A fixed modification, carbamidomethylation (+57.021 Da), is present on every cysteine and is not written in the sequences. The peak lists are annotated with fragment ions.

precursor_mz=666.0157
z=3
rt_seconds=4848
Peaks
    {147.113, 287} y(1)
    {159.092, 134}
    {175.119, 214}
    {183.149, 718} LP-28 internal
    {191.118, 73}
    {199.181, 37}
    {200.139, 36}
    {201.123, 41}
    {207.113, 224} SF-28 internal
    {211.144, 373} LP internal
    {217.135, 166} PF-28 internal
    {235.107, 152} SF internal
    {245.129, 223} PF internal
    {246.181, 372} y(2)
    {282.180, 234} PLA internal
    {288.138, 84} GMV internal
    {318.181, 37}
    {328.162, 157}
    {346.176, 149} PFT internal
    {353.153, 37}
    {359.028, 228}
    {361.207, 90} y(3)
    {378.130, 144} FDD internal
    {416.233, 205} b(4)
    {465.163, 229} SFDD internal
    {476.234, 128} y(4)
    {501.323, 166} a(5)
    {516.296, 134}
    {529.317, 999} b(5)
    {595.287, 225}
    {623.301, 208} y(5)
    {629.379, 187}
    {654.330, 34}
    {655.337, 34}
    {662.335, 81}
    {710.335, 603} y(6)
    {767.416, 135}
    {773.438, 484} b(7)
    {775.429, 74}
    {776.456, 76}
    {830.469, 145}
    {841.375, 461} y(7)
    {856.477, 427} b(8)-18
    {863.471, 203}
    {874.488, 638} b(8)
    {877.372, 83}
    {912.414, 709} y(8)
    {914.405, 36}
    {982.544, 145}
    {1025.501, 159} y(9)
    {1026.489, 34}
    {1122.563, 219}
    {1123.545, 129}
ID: KGMVLPFTPLAMSFDDVK
Confidence: 0.99
Other contenders: none
Modified residues: none | Chemical formula: C92H146N20O25S2 | Calculated monoisotopic mass: 1995.0209 Da | Intensity explained: 74% | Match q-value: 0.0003 | Measured neutral mass: 1995.025 Da

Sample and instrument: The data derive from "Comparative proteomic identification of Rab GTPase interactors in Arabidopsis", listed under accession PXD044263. Sample organism: Arabidopsis thaliana. Experimental condition: strain: Col-0; material: roots; treatment: naphthyl acetic acid; dose: 5 µM; time: 3 days after treatment (17 days growth); medium: 0.3x Murashige and Skoog, 1% sucrose, liquid; extract: anti-GFP co-immunoprecipitation of crosslinked microsomes. Digested with trypsin. What were the spectra measured on? Q Exactive.